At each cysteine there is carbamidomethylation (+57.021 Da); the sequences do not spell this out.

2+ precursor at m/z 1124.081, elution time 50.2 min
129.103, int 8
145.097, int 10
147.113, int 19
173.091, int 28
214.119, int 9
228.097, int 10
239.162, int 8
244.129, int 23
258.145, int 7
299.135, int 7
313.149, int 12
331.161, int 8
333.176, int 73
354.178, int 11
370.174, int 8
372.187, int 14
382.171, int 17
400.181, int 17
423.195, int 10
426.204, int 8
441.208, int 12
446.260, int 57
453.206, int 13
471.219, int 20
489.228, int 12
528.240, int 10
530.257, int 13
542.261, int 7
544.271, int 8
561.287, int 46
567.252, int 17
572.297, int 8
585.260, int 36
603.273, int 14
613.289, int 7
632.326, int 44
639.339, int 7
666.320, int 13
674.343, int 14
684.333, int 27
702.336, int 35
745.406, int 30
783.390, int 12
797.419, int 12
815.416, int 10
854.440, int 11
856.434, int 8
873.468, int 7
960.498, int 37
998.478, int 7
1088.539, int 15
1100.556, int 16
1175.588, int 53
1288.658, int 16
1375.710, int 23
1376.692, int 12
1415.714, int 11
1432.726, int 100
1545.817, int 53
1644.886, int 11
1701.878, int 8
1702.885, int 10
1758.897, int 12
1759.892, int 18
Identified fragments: {"y1 +K": 147.113, "y3 +GE": 333.176, "y4 +I": 446.260, "y5 +D": 561.287, "y6 +A": 632.326, "y7 +L": 745.406, "y8 +Q": 873.468, "y9 +S": 960.498, "y11 +SQ": 1175.588, "y12 +L": 1288.658, "y13 +S": 1375.710, "y14 +G": 1432.726, "y15 +I": 1545.817, "y16 +V": 1644.886, "y17 +G": 1701.878, "y18 +G": 1758.897, "b2 +TA": 173.091, "b3 +A": 244.129, "b4 +S": 331.161, "b6 +SA": 489.228, "b8 +GG": 603.273, "b9 +V": 702.336, "b10 +I": 815.416, "y1-H2O": 129.103, "y2-H2O": 258.145, "y8-NH3": 856.434, "y14-NH3": 1415.714, "b4-H2O": 313.149, "b5-H2O": 400.181, "b6-H2O": 471.219, "b7-H2O": 528.240, "b8-H2O": 585.260, "b9-H2O": 684.333, "b10-H2O": 797.419, "b11-H2O": 854.440, "a2": 145.097, "a9": 674.343, "internal-GGV": 214.119, "y17 M+1": 1702.885, "y18 M+1": 1759.892}
Proposed peptides:
1. TAASSAGGVIGSLSQSQLADIGEK (prob. 0.99)
Mods: none | Formula: C93H159N27O37 | Theoretical neutral mass: 2246.1390 Da | Cleavages seen: 19 of 23 | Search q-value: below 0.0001 | Measured neutral mass: 2246.147 Da | Stretches of unproven order: T1-A2, S5-A6, S14-Q15, G22-E23

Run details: The protein sample was treated with trypsin for digestion. How were the spectra acquired? On Q Exactive, using HCD.